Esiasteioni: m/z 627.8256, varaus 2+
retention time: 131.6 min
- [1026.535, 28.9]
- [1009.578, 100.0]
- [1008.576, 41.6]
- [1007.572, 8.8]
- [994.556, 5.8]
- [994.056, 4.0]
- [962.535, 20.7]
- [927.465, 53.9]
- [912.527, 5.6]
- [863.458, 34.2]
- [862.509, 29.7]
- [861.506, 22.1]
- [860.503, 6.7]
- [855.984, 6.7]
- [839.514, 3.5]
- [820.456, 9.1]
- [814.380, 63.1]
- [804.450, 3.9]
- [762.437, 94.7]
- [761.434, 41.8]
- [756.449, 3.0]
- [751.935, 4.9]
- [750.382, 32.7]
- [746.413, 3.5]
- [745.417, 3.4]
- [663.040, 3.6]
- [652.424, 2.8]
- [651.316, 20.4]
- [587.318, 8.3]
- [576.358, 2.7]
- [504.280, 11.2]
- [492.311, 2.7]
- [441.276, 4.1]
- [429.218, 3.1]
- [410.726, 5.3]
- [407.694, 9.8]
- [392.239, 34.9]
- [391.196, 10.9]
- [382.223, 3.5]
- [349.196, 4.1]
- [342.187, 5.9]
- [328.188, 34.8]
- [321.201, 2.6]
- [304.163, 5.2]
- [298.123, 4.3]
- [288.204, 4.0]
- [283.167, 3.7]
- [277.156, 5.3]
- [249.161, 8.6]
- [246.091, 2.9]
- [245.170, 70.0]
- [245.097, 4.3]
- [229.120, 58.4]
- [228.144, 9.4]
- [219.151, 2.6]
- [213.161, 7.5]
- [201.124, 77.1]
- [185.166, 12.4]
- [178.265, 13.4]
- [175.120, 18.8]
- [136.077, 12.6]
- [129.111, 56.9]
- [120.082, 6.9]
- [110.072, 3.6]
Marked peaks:
- 201.124: a(2)
- 814.380: y(6)
- 229.120: b(2)
- 927.465: y(7)
- 328.188: b(3)
- 750.382: y(6)-CH4SO
- 1026.535: y(8)
- 962.535: y(8)-CH4SO
- 651.316: y(5)
- 175.120: y(1)
- 136.077: imm. Y
- 504.280: y(4)
- 391.196: y(3)
- 407.694: y(6)++
- 587.318: y(5)-CH4SO
- 304.163: y(2)
- 441.276: b(4)
Possible sequences:
1) DIVLYM[+15.9949]LSER - very high, 99%
Mods: oxidation on M6; Matched intensity: 40%; Protein match: Glycoside hydrolase (RHE_PD00312, Q8KLI5); Location: 89-98; Residues whose order the peaks leave open: D1-I2

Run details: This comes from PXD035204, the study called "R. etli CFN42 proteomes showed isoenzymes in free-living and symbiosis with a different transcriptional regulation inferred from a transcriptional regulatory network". The sample is from Rhizobium etli CFN 42. Sample conditions: strain: CFN42; material: bacteroids from root nodules; setting: symbiosis with Phaseolus vulgaris; time: 18 days post-inoculation. Proteins were subjected to digestion with trypsin. Tandem mass spectra were obtained on LTQ by means of HCD fragmentation.